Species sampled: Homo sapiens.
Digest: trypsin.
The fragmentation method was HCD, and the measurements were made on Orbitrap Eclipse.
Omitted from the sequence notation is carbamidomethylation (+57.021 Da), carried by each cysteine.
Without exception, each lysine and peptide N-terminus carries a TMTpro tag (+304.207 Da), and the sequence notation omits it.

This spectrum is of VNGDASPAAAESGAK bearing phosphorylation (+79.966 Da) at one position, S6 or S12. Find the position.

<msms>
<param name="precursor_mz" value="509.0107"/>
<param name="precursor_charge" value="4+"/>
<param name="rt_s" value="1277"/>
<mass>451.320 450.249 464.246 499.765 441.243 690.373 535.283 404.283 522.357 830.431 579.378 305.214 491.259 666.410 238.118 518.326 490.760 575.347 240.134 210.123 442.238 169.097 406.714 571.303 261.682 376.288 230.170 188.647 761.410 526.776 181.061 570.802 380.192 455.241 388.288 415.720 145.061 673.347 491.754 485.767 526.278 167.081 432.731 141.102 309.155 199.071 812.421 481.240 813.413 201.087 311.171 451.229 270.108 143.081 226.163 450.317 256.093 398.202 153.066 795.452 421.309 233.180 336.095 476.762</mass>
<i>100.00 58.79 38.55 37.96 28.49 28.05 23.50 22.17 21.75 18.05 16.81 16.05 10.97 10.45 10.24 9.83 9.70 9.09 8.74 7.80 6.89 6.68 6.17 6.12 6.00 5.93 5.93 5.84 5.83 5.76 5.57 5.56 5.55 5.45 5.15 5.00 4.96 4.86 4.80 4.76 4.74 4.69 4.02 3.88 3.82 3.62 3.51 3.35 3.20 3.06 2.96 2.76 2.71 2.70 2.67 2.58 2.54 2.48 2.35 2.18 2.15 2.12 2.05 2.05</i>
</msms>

Supporting ion data: y4 at 666.410 and y5 at 795.452. Fit: S6, not S12. Site = S6; peptide = VNGDAS[+79.9663]PAAAESGAK.

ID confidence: 0.99
Fragment ions:
451.32,y1
690.37,b4
404.28,b1
522.36,y2
830.43,b6-H3PO4
579.38,y3
305.21,whole tag
666.41,y4
518.33,b2
575.35,b3
240.13,internal PAA
261.68,y2^2+
376.29,a1
761.41,b5
673.35,b4-NH3
311.17,internal PAAA
226.16,y1^2+
795.45,y5
336.10,internal AS[+79.9663]P